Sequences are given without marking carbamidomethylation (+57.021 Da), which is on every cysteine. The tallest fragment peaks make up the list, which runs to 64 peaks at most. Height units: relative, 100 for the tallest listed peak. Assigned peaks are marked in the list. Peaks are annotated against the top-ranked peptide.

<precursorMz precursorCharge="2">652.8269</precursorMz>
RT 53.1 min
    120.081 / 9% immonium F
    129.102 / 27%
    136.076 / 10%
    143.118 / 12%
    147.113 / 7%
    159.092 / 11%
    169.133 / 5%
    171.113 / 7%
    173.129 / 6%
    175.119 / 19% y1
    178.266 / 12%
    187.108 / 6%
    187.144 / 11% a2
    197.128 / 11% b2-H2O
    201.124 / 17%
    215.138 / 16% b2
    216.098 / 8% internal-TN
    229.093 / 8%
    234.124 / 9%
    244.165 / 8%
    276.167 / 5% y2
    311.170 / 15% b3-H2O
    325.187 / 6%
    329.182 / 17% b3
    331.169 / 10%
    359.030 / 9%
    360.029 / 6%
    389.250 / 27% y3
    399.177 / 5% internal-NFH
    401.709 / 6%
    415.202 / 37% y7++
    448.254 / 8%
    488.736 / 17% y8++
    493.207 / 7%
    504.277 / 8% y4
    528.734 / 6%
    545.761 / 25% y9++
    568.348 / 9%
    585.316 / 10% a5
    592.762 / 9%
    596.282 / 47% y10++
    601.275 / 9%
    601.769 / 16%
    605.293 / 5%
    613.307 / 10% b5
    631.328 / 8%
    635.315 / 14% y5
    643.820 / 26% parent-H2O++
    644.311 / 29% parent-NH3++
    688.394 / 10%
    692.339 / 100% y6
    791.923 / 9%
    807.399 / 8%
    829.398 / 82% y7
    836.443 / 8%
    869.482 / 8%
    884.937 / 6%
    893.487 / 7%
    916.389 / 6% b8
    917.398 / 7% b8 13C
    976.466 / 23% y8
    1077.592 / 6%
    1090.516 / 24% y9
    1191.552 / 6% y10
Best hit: LTNFHGMDLTR
Conf.: very strong
Alternative assignments: none close
Modifications: none
Bonds covered: 10 of 10
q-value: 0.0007
Observed mass: 1303.639 Da

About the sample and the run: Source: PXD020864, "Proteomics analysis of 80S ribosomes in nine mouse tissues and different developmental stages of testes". Sample from Mus musculus. Recorded for this sample: material: kidney; time: adult; extract: 80S ribosome (monosome) proteins. Digestion of the proteins employed trypsin. Instrument and fragmentation method: Orbitrap Fusion Lumos, HCD.